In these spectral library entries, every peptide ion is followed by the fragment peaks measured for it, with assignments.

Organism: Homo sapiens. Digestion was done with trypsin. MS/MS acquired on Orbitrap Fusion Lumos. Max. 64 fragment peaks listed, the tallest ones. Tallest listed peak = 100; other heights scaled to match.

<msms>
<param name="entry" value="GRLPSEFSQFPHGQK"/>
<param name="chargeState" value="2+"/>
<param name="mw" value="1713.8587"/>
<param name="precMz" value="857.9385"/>
<mass>120.080 120.089 122.207 129.102 147.112 175.117 178.053 178.365 186.087 192.544 197.103 199.742 207.123 210.023 214.128 235.119 253.950 258.144 275.170 327.213 332.193 420.199 469.250 501.753 548.290 549.285 566.303 640.343 670.357 678.344 692.344 692.844 694.827 713.369 720.857 721.353 729.365 770.887 784.881 787.412 793.883 794.386 813.410 840.435 840.916 848.929 849.424 928.459 1002.497 1075.526 1121.569 1149.565 1355.687 1383.689 1388.643 1440.701</mass>
<y>9 4 4 8 15 6 7 10 6 6 14 6 9 24 17 15 6 13 9 11 78 11 16 8 18 7 90 21 10 19 21 21 15 13 19 19 24 13 53 18 29 31 26 8 11 52 81 16 40 13 52 100 12 34 17 10</y>
<label>"imm. F" "" "" "y1-H2O" "y1" "" "" "" "GQ internal" "" "b2-NH3" "" "PH-CO internal" "" "b2" "PH internal" "" "y2-NH3" "y2" "b3" "y3" "PHGQ internal" "y4" "b9 2+" "" "y5-NH3" "y5" "b6" "" "" "b12 2+" "b12 2+ iso1" "y12 2+" "y6" "b13 2+" "b13 2+ iso1" "" "" "b14 2+" "b7" "" "" "" "" "" "parent-H2O 2+" "parent-NH3 2+" "y8" "b9" "y9" "a10" "b10" "a12" "b12" "y12" "b13"</label>
</msms>
Confidence in the match: very high, 99%

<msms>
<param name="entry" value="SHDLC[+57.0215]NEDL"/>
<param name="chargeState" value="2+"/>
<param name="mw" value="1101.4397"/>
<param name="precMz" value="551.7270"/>
<mass>101.070 102.055 110.071 120.080 129.101 130.085 132.102 133.042 136.075 139.480 143.117 147.112 171.146 171.863 173.127 175.118 181.097 199.070 201.123 209.140 212.090 215.139 216.096 216.133 225.097 227.065 229.119 239.094 244.092 245.075 247.129 275.080 284.171 293.125 294.144 310.126 316.165 322.183 340.124 357.779 359.118 364.146 406.156 411.142 420.150 425.208 428.667 437.748 453.207 468.291 470.235 522.228 524.296 542.281 542.780 543.263 585.243 613.239 727.283 856.331 868.342 953.328 954.329 971.348</mass>
<y>17 41 63 8 36 8 100 22 22 7 8 22 8 7 10 13 13 10 47 13 11 9 10 10 46 27 20 12 22 15 87 11 12 11 10 14 34 12 78 9 14 11 10 12 11 17 17 10 88 10 13 23 20 16 29 12 16 51 56 54 11 12 24 66</y>
<label>"" "imm. E" "imm. H" "" "" "" "y1" "imm. C(cam)" "" "" "" "" "" "" "" "" "" "" "" "" "" "" "NE-CO internal" "" "b2" "ED-H2O internal" "y2-H2O" "" "NE internal" "ED internal" "y2" "C[+57.0215]N internal" "" "" "" "" "" "" "b3" "" "NED internal" "b6 2+" "" "" "b7-NH3 2+" "" "b7 2+" "" "b4" "" "" "" "" "" "" "" "a5" "b5" "b6" "b7" "" "b8-H2O" "b8-NH3" "b8"</label>
</msms>
Confidence in the match: very high, 99%

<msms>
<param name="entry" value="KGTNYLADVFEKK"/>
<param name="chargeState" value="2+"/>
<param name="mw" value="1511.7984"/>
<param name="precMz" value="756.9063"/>
<mass>101.107 117.358 120.080 128.522 129.102 130.085 147.112 171.394 178.052 197.033 210.025 240.133 241.810 246.127 248.088 248.639 257.196 258.142 275.207 276.153 277.118 386.237 404.249 426.245 476.111 566.292 650.383 677.365 692.856 745.231 747.904 748.399 748.888 836.448 863.424 949.534 962.488 1071.124 1081.570 1109.569 1110.539 1112.594 1220.564 1238.616 1384.714</mass>
<y>7 5 17 5 100 10 28 6 9 9 13 23 7 10 7 7 7 8 39 9 7 10 14 12 8 9 19 11 18 9 35 47 11 19 26 19 30 9 10 15 11 12 12 39 15</y>
<label>"a1" "" "imm. F" "" "y1-H2O" "y1-NH3" "y1" "" "" "" "" "EK-H2O internal" "" "" "" "" "y2-H2O" "EK internal" "y2" "" "FE internal" "y3-H2O" "y3" "" "" "" "y5" "b6" "y12 2+" "" "parent-H2O 2+" "b7" "" "y7" "b8" "y8" "b9" "" "a10" "b10" "" "y9" "" "b11" "y12"</label>
</msms>
Confidence in the match: very high, 99%